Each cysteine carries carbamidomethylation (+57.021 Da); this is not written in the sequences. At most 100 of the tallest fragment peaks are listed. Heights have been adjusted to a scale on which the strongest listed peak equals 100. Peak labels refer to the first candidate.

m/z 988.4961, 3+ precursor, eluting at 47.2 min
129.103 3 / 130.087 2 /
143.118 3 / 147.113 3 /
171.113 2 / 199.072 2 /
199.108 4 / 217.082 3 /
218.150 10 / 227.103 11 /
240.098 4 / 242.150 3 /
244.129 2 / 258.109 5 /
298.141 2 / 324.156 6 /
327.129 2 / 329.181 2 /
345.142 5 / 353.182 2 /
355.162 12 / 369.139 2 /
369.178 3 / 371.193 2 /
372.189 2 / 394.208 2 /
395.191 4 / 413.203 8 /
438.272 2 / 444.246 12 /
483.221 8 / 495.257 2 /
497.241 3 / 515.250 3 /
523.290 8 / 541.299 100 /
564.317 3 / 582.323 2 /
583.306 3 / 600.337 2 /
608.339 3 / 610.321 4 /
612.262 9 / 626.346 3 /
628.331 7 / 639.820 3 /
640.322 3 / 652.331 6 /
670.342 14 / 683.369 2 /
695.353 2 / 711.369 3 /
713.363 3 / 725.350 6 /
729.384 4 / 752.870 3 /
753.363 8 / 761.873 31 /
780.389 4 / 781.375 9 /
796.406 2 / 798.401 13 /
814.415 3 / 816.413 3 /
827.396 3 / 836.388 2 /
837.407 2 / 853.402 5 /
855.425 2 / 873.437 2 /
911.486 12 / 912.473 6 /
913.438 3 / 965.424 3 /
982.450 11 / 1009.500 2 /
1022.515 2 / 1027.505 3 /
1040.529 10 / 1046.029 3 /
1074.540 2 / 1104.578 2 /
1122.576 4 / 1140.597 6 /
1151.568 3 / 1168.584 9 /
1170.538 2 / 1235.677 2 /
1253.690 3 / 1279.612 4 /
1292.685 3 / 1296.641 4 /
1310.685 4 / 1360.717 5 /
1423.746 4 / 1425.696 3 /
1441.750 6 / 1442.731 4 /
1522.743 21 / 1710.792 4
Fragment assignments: 147.113 -> y1; 218.150 -> y2; 444.246 -> y4; 541.299 -> y5; 670.342 -> y6; 798.401 -> y7; 911.486 -> y8; 1040.529 -> y9; 1168.584 -> y10; 1296.641 -> y11; 1425.696 -> y12; 1522.743 -> y13; 761.873 -> y13++; 827.396 -> y14++; 1710.792 -> y15; 1046.029 -> y19++; 1074.540 -> y20++; 171.113 -> b2; 515.250 -> b5; 628.331 -> b6; 729.384 -> b7; 816.413 -> b8; 873.437 -> b9; 1027.505 -> b11; 1140.597 -> b12; 1441.750 -> b15; 129.103 -> y1-H2O; 130.087 -> y1-NH3; 329.181 -> y3-H2O; 523.290 -> y5-H2O; 652.331 -> y6-H2O; 780.389 -> y7-H2O; 781.375 -> y7-NH3; 1022.515 -> y9-H2O; 1151.568 -> y10-NH3; 1279.612 -> y11-NH3; 639.820 -> y11-H2O++; 752.870 -> y13-H2O++; 753.363 -> y13-NH3++; 369.178 -> b4-H2O; 497.241 -> b5-H2O; 610.321 -> b6-H2O; 711.369 -> b7-H2O; 855.425 -> b9-H2O; 1009.500 -> b11-H2O; 1122.576 -> b12-H2O; 1235.677 -> b13-H2O; 1292.685 -> b14-H2O; 143.118 -> a2; 600.337 -> a6; 199.072 -> SE-H2O internal; 199.108 -> PE-CO internal; 217.082 -> SE internal; 227.103 -> PE internal; 240.098 -> EQ-H2O internal; 242.150 -> QL internal; 258.109 -> EQ internal; 298.141 -> PEA internal; 324.156 -> EPP internal; 327.129 -> SEQ-H2O internal; 345.142 -> SEQ internal; 353.182 -> EQL-H2O internal; 355.162 -> PEQ internal; 371.193 -> EQL internal; 395.191 -> PPEA internal; 438.272 -> PGLLG internal; 483.221 -> PEQQ internal; 612.262 -> PEQQE internal; 725.350 -> PEQQEL internal; 640.322 -> y11-H2O++ 13C
Hits:
1) GLSEQLTSGPGLLGMPEQQELQEPPEAK, probability 0.99
Modified residues: none
Elemental formula: C127H207N33O46S
Mass error: +2.4 ppm
Protein's organism: Homo sapiens
Neutral mass: 2962.466 Da

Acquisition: Sample: Homo sapiens. Which fragmentation method? HCD.